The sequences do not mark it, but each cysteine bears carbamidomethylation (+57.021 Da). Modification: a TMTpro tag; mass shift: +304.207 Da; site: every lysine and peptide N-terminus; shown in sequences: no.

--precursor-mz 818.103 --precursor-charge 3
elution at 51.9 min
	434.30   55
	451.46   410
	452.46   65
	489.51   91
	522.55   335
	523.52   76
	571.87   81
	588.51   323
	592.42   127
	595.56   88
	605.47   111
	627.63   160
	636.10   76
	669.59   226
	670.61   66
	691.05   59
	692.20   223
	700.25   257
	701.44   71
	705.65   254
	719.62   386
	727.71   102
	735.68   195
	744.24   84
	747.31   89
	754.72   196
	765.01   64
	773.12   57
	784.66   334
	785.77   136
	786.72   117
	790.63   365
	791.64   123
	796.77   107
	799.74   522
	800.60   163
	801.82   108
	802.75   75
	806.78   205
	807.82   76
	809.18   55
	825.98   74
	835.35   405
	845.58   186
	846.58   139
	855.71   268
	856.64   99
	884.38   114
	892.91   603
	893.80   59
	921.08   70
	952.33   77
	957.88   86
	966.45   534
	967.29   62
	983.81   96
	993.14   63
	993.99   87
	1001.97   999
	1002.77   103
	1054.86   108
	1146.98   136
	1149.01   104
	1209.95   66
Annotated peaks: 451.46 -> y1+; 452.46 -> y1+ isotope; 522.55 -> y2+; 523.52 -> y2+ isotope; 592.42 -> y8++; 669.59 -> y3+; 670.61 -> y3+ isotope; 691.05 -> b10-H2O++; 692.20 -> y10++; 700.25 -> b10++; 735.68 -> b11++; 754.72 -> b5+; 784.66 -> y4+; 785.77 -> y4+ isotope; 790.63 -> b12-H2O++; 799.74 -> b12++; 835.35 -> b13++; 855.71 -> y5+; 856.64 -> y5+ isotope; 892.91 -> b14++; 966.45 -> b15++; 983.81 -> y6+; 1001.97 -> b16++; 1054.86 -> y7+
Sequence: AHAAVW(+15.99)NAQEAQADFAK - tentative; AH(+15.99)AAVWNAQEAQADFAK - doubtful
Localization is not certain.

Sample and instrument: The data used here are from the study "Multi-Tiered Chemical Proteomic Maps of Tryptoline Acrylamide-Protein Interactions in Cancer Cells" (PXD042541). Origin (species): Homo sapiens. Sample conditions: strain: Ramos; material: cells. Digestion: trypsin. The experiment used CID for fragmentation. Fragment masses are of low resolution, good to about 0.5 m/z.